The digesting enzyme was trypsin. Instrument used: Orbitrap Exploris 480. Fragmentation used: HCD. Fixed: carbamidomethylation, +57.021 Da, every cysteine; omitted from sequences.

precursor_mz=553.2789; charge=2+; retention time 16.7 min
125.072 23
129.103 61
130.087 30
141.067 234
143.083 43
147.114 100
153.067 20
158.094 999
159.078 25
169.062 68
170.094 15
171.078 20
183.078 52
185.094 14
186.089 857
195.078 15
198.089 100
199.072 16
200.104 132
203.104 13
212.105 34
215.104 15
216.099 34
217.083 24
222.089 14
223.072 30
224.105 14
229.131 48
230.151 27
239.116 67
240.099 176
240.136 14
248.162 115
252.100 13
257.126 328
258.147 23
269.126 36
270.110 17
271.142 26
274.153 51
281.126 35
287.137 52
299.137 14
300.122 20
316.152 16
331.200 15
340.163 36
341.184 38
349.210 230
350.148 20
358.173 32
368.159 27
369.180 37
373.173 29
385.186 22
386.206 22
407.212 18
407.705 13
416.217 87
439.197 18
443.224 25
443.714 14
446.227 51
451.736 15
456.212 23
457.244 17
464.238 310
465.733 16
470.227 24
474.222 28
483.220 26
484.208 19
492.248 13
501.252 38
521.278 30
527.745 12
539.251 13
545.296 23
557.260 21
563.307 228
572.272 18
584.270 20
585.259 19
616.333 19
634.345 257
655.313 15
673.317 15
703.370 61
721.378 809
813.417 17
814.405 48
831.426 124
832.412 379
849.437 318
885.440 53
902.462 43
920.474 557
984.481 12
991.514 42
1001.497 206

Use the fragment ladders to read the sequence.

In neutral form, the 2+ precursor at m/z 553.2789 has a mass of 1104.543 Da.

y-ion ladder, read starting at the C-terminus, from H2O plus a proton (19.018):
y1 147.114: +128.096 = K
y2 248.162: +101.048 = T
y3 349.210: +101.048 = T
y4 464.238: +115.028 = D
y5 563.307: +99.069 = V
y6 634.345: +71.038 = A
y7 721.378: +87.033 = S
y8 849.437: +128.059 = Q
y9 920.474: +71.037 = A
y10 991.514: +71.040 = A
Step from the final y ion to the whole peptide (MH+): 114.04 = N

Stepping through the b ions from the N-terminus, beginning from a proton (1.007):
b2 186.089: +185.082 = a gap that may be A + N, or G + Q (this step gives no order)
b3 257.126: +71.037 = A
b4 385.186: +128.060 = Q

The peptide matched here is NAAQSAVDTTK; its mass is calculated as 1104.541 Da.

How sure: secure, 99%
Fragment ions:
  147.11 y1
  248.16 y2
  349.21 y3
  464.24 y4
  563.31 y5
  634.35 y6
  721.38 y7
  849.44 y8
  920.47 y9
  991.51 y10
  186.09 b2
  257.13 b3
  385.19 b4
  129.10 y1-H2O
  130.09 y1-NH3
  230.15 y2-H2O
  331.20 y3-H2O
  446.23 y4-H2O
  545.30 y5-H2O
  616.33 y6-H2O
  703.37 y7-H2O
  831.43 y8-H2O
  832.41 y8-NH3
  416.22 y8-H2O 2+
  902.46 y9-H2O
  451.74 y9-H2O 2+
  169.06 b2-NH3
  239.12 b3-H2O
  240.10 b3-NH3
  368.16 b4-NH3
  158.09 a2
  229.13 a3
  141.07 int. SA-H2O
  143.08 int. AA
  159.08 int. SA
  185.09 int. TT-H2O
  198.09 int. QS-H2O
  199.07 int. DT-H2O
  200.10 int. AQ
  203.10 int. TT
  215.10 int. VD
  216.10 int. QS
  217.08 int. DT
  240.14 int. SAV-H2O
  258.15 int. SAV
  269.13 int. AQS-H2O
  271.14 int. AAQ
  287.14 int. AQS
  316.15 int. VDT
  358.17 int. AAQS
  373.17 int. SAVD
  386.21 int. QSAV